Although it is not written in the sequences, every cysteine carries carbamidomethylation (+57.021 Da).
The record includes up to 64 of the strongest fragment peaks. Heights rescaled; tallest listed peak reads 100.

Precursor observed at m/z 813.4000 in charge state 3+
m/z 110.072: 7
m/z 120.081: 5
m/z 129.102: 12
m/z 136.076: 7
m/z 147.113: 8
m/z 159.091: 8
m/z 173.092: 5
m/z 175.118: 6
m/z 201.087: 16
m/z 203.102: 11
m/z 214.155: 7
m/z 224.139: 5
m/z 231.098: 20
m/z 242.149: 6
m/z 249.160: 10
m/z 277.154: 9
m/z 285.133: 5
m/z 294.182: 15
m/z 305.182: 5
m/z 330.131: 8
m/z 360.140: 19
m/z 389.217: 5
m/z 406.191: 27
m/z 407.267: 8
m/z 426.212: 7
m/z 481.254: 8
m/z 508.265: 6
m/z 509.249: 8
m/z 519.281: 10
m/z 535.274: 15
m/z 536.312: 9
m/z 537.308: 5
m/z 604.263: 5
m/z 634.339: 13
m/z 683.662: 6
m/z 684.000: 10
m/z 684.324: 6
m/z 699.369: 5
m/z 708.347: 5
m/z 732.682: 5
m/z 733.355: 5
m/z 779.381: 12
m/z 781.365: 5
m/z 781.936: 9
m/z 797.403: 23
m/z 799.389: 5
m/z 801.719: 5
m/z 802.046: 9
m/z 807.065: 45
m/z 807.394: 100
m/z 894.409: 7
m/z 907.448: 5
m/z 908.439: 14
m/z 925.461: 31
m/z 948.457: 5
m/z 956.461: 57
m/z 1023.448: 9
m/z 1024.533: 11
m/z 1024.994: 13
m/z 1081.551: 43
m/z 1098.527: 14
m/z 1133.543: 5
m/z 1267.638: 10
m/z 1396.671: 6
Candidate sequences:
1. [Acetyl]-VEEARSKAEEWGVQYVETSAK, 98%
Elemental formula: C106H164N28O38; Calculated mass: 2437.1761 Da; Protein match: Ras-related protein Ral-B (RALB, P11234); Protein positions: 140-160; Taxon: Homo sapiens; Neutral mass: 2437.178 Da; Order not shown by the fragments: V1-E9, E17-T18, S19-A20
Matched peaks: 807.394 precursor-H2O(3+), 1081.551 y10, 925.461 y8, 797.403 y7, 535.274 y5, 908.439 y8-NH3, 634.339 y6, 129.102 y1-H2O, 1024.533 y9, 1267.638 y11, 159.091 immonium W, 147.113 y1, 330.131 int. EEA, 136.076 immonium Y, 894.409 b15-NH3(2+), 1396.671 y12, 305.182 y3, 907.448 y8-H2O

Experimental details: The sample was prepared from Homo sapiens. Fragmentation mode: HCD.